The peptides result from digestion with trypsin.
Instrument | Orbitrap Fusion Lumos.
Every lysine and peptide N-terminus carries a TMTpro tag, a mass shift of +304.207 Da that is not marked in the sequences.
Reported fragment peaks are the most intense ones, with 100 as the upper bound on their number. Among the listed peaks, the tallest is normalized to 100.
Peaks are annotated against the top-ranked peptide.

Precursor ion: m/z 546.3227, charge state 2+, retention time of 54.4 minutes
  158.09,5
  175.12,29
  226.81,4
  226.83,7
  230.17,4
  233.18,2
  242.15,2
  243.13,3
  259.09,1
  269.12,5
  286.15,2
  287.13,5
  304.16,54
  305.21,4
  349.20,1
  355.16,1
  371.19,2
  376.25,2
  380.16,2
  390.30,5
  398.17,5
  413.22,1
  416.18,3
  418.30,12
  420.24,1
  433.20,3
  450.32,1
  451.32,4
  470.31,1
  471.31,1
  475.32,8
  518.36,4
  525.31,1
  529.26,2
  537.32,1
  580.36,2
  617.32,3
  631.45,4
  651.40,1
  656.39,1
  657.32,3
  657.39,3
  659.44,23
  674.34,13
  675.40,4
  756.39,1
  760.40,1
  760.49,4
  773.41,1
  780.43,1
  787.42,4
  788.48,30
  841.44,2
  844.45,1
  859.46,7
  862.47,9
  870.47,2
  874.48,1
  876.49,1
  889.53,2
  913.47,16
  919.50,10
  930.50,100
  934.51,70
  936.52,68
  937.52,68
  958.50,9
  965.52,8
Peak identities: y1-NH3 (158.09), y1 (175.12), int(GAL) (242.15), y2-H2O (286.15), y2-NH3 (287.13), y2 (304.16), cleaved tag (305.21), int(GALE) (371.19), a1 (390.30), y3-NH3 (416.18), b1 (418.30), y3 (433.20), b2 (475.32), a3 (518.36), y4-NH3 (529.26), precursor-H2O^2 (537.32), y5 (617.32), a4 (631.45), y6-NH3 (657.32), b4 (659.44), y6 (674.34), a5 (760.49), b5 (788.48)
Proposed sequence: LGALEER (confidence 0.60); IGAIEER (confidence 0.35)
The I/L forms fit the peaks equally well.
Precursor neutral mass: 1090.631 Da